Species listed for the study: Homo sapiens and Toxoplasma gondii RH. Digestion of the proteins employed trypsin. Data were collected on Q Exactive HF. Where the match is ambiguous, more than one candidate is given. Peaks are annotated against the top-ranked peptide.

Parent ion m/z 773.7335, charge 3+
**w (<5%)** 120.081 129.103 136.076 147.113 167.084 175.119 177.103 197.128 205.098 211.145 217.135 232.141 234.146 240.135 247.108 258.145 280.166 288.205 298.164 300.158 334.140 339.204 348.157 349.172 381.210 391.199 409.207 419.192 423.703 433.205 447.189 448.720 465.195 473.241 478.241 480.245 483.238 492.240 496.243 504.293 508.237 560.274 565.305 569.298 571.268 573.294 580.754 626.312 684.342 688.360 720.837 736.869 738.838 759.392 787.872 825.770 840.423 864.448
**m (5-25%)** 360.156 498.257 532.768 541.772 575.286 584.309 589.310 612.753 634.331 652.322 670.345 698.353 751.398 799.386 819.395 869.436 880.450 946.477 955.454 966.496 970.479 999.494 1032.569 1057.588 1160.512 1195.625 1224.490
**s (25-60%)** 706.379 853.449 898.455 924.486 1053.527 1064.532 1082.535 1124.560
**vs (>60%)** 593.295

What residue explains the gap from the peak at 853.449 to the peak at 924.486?
Gap of 71.037 observed, consistent with residue mass 71.037 for alanine (A).

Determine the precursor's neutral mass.
Multiplying (m/z − 1.00728) by 3 gives a neutral mass of 2318.179 Da.

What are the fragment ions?
y1+ +K (147.113); y2+ +S (234.146); y3+ +D (349.172); y4+ +F (496.243); y5+ +P (593.295); y6+ +L (706.379); y7+ +F (853.449); y8+ +A (924.486); y9+ +E (1053.527); y10+ +A (1124.560); b2+ +VP (197.128); b6+ (670.345); b8+ +VE (898.455); b9++ +P (498.257); b10+ +S (1082.535); b10++ (541.772); b11+ +I (1195.625); b13++ +AE (698.353); y1-H2O+ (129.103); y5-H2O+ (575.286); b5-H2O+ (565.305); b7-H2O+ (751.398); b8-H2O+ (880.450); b10-H2O+ (1064.532); b10-H2O++ (532.768); b11-H2O++ (589.310); internal-LP (211.145); internal-EK-H2O (240.135); internal-EK (258.145); internal-EAF (348.157); internal-PFD (360.156); internal-AEAF (419.192); internal-PFDS (447.189); internal-LPFD (473.241); internal-PSIAEA (569.298); imm. F (120.081)

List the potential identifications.
VPEKESVEPSIAEAFLPFDSK
Estimated confidence: confident, 99%